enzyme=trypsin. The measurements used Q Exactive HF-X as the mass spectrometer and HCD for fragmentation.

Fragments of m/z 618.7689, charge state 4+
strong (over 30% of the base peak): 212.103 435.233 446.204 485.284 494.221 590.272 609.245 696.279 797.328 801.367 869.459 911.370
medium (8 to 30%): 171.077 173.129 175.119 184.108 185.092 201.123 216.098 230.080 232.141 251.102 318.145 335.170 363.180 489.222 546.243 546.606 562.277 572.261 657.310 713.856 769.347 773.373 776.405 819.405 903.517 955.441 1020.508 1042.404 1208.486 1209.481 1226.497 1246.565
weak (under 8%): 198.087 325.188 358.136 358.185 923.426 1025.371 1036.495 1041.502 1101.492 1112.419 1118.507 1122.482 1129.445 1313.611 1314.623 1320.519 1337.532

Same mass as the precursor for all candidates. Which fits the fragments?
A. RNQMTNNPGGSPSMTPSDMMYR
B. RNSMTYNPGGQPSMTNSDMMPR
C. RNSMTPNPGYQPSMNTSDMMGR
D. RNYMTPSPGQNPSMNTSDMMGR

Option C: RNSMTPNPGYQPSMNTSDMMGR.

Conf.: 99%
Peak labels: 590.27 (b5), 801.37 (b7), 212.10 (int(PN)), 696.28 (y6), 446.20 (int(PGYQ)), 494.22 (y4), 609.25 (y5), 911.37 (y8), 797.33 (y7), 572.26 (b5-H2O), 489.22 (b4), 1226.50 (y11), 562.28 (a5), 175.12 (y1), 216.10 (int(NT)), 318.15 (int(PGY)), 363.18 (y3), 1209.48 (y11-NH3), 1042.40 (y9), 955.44 (b9), 773.37 (a7), 1208.49 (y11-H2O), 185.09 (int(PS)), 232.14 (y2), 184.11 (int(PN-CO)), 1246.57 (b11), 1118.51 (b10), 358.19 (b3), 198.09 (int(NT-H2O)), 1129.45 (y10), 1112.42 (y10-NH3), 1337.53 (y12-NH3)